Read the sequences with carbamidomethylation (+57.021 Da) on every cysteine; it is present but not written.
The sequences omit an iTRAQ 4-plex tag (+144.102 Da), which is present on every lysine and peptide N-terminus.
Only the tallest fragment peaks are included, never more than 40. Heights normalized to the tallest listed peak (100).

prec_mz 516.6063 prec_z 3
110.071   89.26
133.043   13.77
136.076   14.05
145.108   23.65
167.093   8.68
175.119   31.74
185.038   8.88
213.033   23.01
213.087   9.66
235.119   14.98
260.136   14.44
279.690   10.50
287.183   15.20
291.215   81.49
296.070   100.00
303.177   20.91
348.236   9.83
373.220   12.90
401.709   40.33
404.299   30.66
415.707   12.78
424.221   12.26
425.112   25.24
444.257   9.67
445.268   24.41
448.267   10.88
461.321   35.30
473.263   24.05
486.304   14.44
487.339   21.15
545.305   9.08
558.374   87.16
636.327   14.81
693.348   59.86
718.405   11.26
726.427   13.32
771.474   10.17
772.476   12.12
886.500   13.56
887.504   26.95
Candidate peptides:
1. AAWYGHCPGLK: almost certain
Chemical formula: C66[13C]6H106N18[15N]2O16S; Monoisotopic mass: 1546.7958 Da; Error: +0.8 ppm; Explained intensity: 54%; Bonds covered: 9 of 10; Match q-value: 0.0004; Source protein: Pyruvate dehydrogenase E1 component subunit beta, mitochondrial (Pdhb, Q9D051); Neutral mass: 1546.797 Da
What each peak is: imm. H at 110.071; imm. C(cam) at 133.043; imm. Y at 136.076; tag ion at 145.108; y4^2+ at 279.690; b2 at 287.183; y1 at 291.215; y2 at 404.299; b6^2+ at 415.707; a3 at 445.268; y3 at 461.321; b3 at 473.263; y4 at 558.374; b4 at 636.327; b5 at 693.348; y5 at 718.405

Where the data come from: Sample from Mus musculus. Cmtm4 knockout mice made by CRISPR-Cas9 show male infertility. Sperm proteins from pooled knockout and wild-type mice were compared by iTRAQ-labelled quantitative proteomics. Sample details: material: sperm; itraq mix: Cmtm4 knockout and wild type. Protein cleavage by trypsin. Measured on Q Exactive.